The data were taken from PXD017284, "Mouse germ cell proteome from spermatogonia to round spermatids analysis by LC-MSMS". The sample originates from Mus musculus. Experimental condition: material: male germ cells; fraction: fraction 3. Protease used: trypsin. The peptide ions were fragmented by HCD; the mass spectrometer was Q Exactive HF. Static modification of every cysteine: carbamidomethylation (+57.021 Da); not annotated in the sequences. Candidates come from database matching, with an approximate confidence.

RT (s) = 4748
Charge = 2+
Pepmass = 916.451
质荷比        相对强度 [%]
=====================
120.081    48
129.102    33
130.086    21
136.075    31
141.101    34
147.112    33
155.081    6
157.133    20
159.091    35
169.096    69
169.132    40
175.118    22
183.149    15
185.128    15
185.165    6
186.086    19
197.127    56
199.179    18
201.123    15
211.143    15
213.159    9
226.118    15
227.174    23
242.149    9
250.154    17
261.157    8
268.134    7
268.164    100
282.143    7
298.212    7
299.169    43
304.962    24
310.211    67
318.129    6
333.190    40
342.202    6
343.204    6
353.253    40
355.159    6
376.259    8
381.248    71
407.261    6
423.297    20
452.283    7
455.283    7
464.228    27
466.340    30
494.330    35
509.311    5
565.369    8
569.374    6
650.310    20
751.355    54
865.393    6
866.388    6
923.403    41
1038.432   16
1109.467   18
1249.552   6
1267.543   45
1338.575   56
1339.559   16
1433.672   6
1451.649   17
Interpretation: APVLLAGTADGN(+0.98)TWMWK (near certain)
Molecular formula: C84H126N20O24S | Monoisotopic mass: 1830.8975 Da | From protein: Angio-associated migratory cell protein (Aamp, J3QN89) | Residues: 188-204 | Measured neutral mass: 1830.887 Da
Marked peaks: y1-H2O (129.102), y1-NH3 (130.086), a2 (141.101), y1 (147.112), LA-CO internal (157.133), imm. W (159.091), b2 (169.096), PV-CO internal (169.132), LA internal (185.128), VL-CO internal (185.165), PV internal (197.127), LL-CO internal (199.179), VL internal (213.159), LL internal (227.174), LAG internal (242.149), b3-H2O (250.154), b3 (268.164), LLA internal (298.212), PVL internal (310.211), y2 (333.190), a4 (353.253), b4 (381.248), PVLL internal (423.297), y3 (464.228), a5 (466.340), b5 (494.330), b6 (565.369), y4 (650.310), y5 (751.355), y6 (866.388), y7 (923.403), y8 (1038.432), y9 (1109.467), y11 (1267.543), y12 (1338.575), y13 (1451.649)